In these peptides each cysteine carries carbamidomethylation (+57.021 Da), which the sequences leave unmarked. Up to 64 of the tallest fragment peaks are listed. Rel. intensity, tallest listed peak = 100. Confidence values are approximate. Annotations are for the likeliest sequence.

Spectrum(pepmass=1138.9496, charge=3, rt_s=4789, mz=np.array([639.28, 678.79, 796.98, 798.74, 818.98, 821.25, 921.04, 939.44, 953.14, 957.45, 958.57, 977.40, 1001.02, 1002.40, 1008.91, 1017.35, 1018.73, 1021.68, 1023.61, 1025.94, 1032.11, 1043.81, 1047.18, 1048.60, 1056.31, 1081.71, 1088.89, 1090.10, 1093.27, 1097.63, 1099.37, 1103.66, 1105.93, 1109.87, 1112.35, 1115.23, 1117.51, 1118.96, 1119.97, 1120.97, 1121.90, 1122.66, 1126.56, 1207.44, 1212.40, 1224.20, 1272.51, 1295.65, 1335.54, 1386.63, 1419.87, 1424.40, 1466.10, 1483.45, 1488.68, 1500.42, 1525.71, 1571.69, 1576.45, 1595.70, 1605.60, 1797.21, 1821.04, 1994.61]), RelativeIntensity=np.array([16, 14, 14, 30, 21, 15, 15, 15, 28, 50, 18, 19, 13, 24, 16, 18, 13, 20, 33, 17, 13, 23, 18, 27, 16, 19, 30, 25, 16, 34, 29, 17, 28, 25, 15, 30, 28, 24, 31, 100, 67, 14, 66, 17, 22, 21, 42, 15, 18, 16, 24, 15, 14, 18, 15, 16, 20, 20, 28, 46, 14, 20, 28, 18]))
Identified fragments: {"957.45": "y_10", "1272.51": "y_13 +SDI", "1595.70": "y_16 +PLL", "1295.65": "y_25²⁺", "1207.44": "b_12", "939.44": "y_10-H2O", "1488.68": "b_15-H2O", "958.57": "y_10 M+1"}
Shortlist:
#1 IVLAASGVDHDELVSIAEPLLSDIPTATGTGKPK (60%)

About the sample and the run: Digestion: trypsin. For these spectra the fragmentation method was CID. Fragment tolerance: 0.5 m/z.